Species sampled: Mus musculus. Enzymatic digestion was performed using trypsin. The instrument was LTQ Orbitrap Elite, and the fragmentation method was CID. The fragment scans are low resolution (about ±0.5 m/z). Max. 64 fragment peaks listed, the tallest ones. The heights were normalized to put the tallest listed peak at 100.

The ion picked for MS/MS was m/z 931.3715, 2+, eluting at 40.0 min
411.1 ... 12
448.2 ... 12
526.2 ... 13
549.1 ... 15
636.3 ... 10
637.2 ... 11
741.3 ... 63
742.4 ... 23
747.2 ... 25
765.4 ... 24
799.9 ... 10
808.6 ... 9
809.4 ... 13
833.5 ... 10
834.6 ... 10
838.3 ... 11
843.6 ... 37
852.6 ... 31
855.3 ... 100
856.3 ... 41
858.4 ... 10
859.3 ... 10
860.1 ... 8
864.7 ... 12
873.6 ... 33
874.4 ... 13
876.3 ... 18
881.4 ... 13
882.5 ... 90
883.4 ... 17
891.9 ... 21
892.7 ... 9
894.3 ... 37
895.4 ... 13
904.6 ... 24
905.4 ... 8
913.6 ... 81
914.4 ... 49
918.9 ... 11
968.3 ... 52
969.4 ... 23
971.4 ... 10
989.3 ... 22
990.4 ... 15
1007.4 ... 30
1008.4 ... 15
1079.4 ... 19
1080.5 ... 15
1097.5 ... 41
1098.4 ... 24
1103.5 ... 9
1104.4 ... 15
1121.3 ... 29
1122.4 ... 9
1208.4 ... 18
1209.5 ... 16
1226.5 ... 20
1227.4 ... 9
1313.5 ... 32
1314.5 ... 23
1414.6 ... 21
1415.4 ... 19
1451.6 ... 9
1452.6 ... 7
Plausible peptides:
1. SASSDTSEELNSQDS(+79.97)PK (confidence 0.99)
Mods: phosphorylation on S15; Theoretical neutral mass: 1860.7262 Da; Precursor mass error: +1.2 ppm; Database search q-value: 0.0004; Protein match: Na(+)/H(+) exchange regulatory cofactor NHE-RF1 (Nherf1, P70441); Residues: 283-299; Species: Mus musculus
Peak identities:
855.3 → y7
882.5 → p-H3PO4²⁺
741.3 → y6
968.3 → y8
1097.5 → y9
856.3 → y7+i
894.3 → b9
1313.5 → y11
852.6 → y15²⁺
1007.4 → b10
1121.3 → b11
747.2 → b8-H2O
765.4 → y13²⁺ or b8
1098.4 → y9+i
742.4 → y6+i
969.4 → y8+i
1314.5 → y11+i
1414.6 → y12
1226.5 → y10
1415.4 → y12+i
1079.4 → y9-H2O
1208.4 → b12
876.3 → b9-H2O
1008.4 → b10+i
1104.4 → b11-NH3
1080.5 → y9-H2O+i
549.1 → b6 or y9²⁺
526.2 → y4
895.4 → b9+i
411.1 → y3
448.2 → b5
838.3 → y7-NH3
637.2 → y5-NH3
636.3 → b7
1227.4 → y10+i
1451.6 → b14
1103.5 → b11-H2O
1122.4 → b11+i
1452.6 → b14+i